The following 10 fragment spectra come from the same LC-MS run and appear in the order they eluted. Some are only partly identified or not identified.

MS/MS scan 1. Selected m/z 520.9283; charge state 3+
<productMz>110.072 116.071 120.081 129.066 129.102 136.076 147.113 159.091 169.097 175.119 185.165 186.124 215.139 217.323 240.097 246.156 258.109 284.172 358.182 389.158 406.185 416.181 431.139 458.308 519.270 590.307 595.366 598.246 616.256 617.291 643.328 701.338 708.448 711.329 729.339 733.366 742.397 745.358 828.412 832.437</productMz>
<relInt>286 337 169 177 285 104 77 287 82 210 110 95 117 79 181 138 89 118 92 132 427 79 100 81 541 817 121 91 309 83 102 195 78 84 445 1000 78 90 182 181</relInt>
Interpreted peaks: no assignments
Best match: no peptide assigned
Some peaks fit a peptide that may have been co-isolated: RPFQNVLIHGLIR (3+, m/z 521.65): y1 175.119, y4 458.308, y5 595.366, b5 643.328, y6 708.448, b6 742.397

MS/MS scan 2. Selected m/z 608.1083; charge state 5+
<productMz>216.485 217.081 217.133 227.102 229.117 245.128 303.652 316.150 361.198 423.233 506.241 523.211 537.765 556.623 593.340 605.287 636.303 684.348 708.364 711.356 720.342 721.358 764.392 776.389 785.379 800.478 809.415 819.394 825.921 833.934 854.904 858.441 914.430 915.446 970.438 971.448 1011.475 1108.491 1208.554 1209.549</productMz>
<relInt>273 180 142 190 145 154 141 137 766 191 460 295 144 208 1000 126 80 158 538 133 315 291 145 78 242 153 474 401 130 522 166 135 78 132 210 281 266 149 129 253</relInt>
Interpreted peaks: no assignments
Best match: unassigned

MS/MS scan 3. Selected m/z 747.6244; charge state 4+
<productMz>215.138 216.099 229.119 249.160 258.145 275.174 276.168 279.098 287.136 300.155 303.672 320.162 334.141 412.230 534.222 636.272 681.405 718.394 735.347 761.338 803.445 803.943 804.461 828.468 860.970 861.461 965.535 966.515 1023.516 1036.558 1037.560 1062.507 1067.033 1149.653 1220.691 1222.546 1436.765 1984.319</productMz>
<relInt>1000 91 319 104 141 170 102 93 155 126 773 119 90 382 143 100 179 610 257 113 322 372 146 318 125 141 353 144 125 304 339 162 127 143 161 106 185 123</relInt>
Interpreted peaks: no assignments
Best match: no peptide assigned

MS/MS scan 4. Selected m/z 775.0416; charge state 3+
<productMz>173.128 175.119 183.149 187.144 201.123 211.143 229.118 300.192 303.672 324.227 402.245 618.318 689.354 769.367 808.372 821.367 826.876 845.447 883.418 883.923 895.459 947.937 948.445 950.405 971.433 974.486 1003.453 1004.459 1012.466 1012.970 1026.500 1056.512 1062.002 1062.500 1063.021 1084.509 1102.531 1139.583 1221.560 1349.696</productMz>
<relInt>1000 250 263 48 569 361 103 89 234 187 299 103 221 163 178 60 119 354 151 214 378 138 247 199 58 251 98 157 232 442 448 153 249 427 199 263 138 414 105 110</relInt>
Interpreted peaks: no assignments
Best match: no reliable match

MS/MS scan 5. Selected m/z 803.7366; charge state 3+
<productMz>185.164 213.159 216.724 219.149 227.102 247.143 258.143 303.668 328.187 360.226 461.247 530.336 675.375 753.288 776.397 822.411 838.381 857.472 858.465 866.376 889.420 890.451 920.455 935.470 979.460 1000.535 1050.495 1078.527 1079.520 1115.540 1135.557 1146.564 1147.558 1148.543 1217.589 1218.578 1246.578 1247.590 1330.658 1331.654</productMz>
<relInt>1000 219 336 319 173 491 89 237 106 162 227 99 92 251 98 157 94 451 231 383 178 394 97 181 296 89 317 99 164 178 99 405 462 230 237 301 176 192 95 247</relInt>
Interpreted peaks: no assignments
Best match: not identified

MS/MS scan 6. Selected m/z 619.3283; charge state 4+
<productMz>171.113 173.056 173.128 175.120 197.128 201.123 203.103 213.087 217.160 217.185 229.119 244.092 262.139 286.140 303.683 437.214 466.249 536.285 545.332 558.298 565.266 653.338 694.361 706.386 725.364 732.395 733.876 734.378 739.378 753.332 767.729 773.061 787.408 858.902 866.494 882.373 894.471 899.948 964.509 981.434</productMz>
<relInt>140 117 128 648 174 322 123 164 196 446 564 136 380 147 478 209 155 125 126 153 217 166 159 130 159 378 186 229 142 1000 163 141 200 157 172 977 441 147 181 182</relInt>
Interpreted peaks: no assignments
Best match: unidentified

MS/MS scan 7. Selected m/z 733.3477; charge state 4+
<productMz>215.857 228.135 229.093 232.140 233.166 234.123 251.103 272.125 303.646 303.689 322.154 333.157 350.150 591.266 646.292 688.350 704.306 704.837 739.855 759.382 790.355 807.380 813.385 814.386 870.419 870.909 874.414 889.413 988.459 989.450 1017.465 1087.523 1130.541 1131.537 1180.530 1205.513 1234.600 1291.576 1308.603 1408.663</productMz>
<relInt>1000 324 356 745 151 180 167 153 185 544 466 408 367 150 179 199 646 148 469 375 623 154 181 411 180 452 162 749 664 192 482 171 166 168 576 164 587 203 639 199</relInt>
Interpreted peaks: no assignments
Best match: no reliable match

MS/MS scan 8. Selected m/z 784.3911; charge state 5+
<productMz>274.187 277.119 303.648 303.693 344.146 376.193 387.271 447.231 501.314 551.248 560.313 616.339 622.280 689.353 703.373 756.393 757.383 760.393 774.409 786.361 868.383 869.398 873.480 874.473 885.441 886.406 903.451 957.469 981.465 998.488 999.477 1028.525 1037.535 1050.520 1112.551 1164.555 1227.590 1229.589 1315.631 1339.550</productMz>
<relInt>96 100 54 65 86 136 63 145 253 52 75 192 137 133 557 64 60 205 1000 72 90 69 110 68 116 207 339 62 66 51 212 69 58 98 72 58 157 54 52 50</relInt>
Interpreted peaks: no assignments
Best match: no peptide assigned
Some peaks fit a peptide that may have been co-isolated: IYTETVGYAPAFYIAEIAGGSR (3+, m/z 783.73): y4 376.193, y5 447.231, y6 560.313, y7 689.353, y8 760.393, y9 873.480, b9 998.488

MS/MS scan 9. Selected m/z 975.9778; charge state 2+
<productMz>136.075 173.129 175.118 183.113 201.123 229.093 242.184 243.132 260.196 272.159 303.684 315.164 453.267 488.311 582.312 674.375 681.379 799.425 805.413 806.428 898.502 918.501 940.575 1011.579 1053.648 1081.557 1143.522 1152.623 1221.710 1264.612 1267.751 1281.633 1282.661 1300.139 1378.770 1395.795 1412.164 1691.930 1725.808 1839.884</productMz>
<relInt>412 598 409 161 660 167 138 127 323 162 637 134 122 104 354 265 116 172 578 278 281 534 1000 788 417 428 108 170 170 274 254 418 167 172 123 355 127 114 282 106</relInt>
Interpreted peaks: no assignments
Best match: unknown
Some peaks fit a peptide that may have been co-isolated: KISNIQDVLPLLEEVLK (2+, m/z 976.08): b2 242.184, y2 260.196, y4 488.311, b7 799.425, b8 898.502, y8 940.575, b9 1011.579, y11 1267.751

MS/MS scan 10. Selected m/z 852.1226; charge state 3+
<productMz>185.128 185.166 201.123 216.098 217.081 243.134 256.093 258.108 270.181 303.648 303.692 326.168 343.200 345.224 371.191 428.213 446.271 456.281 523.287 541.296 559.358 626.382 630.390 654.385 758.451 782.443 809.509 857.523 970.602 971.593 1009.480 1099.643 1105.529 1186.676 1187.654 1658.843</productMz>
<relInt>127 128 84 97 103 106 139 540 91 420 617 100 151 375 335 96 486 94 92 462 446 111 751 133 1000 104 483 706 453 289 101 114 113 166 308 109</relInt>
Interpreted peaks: no assignments
Best match: unknown

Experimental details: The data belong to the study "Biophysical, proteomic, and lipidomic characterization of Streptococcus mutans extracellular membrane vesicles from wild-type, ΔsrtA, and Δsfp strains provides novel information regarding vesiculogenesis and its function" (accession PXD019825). Sample organism: Streptococcus mutans serotype C. The proteins were cleaved with trypsin. The measurements were made on Q Exactive HF.